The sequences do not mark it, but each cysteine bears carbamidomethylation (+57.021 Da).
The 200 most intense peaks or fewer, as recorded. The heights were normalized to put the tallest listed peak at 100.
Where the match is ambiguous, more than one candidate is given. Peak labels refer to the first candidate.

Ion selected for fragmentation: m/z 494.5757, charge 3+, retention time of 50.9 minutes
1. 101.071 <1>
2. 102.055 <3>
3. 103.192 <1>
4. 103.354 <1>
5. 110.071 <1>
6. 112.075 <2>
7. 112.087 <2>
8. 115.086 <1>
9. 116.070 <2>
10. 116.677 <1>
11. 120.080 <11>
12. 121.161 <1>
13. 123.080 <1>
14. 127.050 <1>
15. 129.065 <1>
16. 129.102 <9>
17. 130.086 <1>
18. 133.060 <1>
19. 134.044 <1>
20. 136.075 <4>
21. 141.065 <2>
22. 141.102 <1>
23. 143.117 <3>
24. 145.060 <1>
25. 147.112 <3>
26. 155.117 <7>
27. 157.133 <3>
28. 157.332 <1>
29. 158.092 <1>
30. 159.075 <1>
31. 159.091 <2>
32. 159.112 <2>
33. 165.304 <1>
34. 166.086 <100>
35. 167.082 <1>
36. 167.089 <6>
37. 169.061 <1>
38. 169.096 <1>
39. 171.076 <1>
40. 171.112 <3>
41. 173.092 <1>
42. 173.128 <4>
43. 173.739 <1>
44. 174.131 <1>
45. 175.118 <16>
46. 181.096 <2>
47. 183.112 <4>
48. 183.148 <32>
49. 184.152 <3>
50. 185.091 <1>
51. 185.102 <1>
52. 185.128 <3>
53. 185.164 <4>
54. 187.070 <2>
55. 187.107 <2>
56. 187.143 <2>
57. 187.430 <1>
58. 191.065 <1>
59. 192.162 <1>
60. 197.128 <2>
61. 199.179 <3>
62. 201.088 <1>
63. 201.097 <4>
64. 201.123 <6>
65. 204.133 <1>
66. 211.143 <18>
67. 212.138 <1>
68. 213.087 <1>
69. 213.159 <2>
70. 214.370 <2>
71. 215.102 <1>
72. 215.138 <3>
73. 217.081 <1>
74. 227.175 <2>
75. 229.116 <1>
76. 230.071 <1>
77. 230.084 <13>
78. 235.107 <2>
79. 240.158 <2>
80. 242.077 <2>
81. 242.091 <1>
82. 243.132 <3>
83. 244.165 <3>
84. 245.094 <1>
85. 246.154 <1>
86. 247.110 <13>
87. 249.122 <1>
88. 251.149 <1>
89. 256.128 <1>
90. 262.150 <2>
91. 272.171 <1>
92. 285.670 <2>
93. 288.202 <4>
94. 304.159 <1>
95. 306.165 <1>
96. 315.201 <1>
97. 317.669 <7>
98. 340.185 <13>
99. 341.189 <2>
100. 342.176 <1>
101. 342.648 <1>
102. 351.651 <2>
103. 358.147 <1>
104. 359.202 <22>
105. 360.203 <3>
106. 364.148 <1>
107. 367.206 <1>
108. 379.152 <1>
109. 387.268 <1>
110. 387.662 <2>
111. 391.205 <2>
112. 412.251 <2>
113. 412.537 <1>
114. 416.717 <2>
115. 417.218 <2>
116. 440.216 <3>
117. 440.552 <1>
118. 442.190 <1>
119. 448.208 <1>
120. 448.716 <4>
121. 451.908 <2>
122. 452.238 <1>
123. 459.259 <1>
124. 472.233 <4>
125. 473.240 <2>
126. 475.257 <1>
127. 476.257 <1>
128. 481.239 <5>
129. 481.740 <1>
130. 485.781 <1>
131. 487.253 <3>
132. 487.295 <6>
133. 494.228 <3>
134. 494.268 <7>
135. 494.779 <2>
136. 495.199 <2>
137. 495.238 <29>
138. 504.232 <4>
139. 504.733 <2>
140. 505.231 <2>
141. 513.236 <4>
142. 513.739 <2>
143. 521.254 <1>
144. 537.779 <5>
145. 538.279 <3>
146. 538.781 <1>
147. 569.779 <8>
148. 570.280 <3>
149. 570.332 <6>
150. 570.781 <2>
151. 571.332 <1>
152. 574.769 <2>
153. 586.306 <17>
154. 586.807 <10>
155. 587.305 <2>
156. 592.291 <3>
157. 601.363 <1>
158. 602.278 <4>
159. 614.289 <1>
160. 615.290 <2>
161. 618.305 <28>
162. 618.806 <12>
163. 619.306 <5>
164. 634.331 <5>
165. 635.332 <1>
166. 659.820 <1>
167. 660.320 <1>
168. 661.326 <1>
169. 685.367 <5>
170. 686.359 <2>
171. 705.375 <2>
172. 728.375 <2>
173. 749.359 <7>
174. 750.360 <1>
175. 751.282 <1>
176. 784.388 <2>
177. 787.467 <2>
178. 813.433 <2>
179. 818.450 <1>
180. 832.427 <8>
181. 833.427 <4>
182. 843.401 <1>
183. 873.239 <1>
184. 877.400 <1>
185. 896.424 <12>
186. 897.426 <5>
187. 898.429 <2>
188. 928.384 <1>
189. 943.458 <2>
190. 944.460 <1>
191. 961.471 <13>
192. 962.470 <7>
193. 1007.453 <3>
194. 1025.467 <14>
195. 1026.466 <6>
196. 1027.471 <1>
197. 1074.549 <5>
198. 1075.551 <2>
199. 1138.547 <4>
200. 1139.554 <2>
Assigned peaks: 102.06 immonium E, 112.09 immonium R-NH3, 120.08 immonium F, 158.09 y(1)-NH3, 175.12 y(1), 183.11 b(2)-CH4SO, 247.11 b(2), 262.15 y(2), 285.67 y(5)-CH4SO^2, 317.67 y(5)^2, 340.19 int PLE, 341.19 y(3)-H2O, 342.18 y(3)-NH3, 359.20 y(3), 360.20 y(3) M+1, 412.54 y(10)^3, 416.72 y(7)-CH4SO^2, 417.22 y(7)-CH4SO^2 M+1, 448.72 y(7)^2, 473.24 precursor-CH4SO^3, 481.24 y(8)-CH4SO^2, 481.74 y(8)-CH4SO^2 M+1, 487.25 int PLEF, 487.30 y(4), 504.23 y(8)-H2O^2, 504.73 y(8)-H2O^2 M+1, 513.24 y(8)^2, 513.74 y(8)^2 M+1, 537.78 y(9)-CH4SO^2, 538.28 y(9)-CH4SO^2 M+1, 538.78 y(9)-CH4SO^2 M+2, 569.78 y(9)^2, 570.28 y(9)^2 M+1, 570.33 y(5)-CH4SO, 570.78 y(9)^2 M+2, 571.33 y(5)-CH4SO M+1, 586.31 y(10)-CH4SO^2, 586.81 y(10)-CH4SO^2 M+1, 587.31 y(10)-CH4SO^2 M+2, 602.28 int PLEFD, 618.31 y(10)^2, 618.81 y(10)^2 M+1, 619.31 y(10)^2 M+2, 634.33 y(5), 635.33 y(5) M+1, 749.36 y(6), 750.36 y(6) M+1, 784.39 b(7)-CH4SO, 832.43 y(7)-CH4SO, 833.43 y(7)-CH4SO M+1, 896.42 y(7), 897.43 y(7) M+1, 898.43 y(7) M+2, 961.47 y(8)-CH4SO, 962.47 y(8)-CH4SO M+1, 1007.45 y(8)-H2O, 1025.47 y(8), 1026.47 y(8) M+1, 1027.47 y(8) M+2, 1074.55 y(9)-CH4SO, 1075.55 y(9)-CH4SO M+1, 1138.55 y(9), 1139.55 y(9) M+1
Candidate: VM(ox)PLEFDM(ox)KPSR [99%]
Mods: oxidation on M2 and oxidation on M8; Molecular formula: C64H104N16O20S2; Intensity explained: 44%; Bond coverage: 10 of 11; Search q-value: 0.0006; From protein: C3/C5 convertase (C3, A0A2B4SDG2)

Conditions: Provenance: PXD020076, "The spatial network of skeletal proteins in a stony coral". Sampled organism(s): Stylophora pistillata. Sample details: material: skeleton (cleaned skeletal powder); treatment: BS3 cross-linking; extract: EDTA-insoluble skeletal organic matrix. Digestion: trypsin. Which instrument? Q Exactive HF.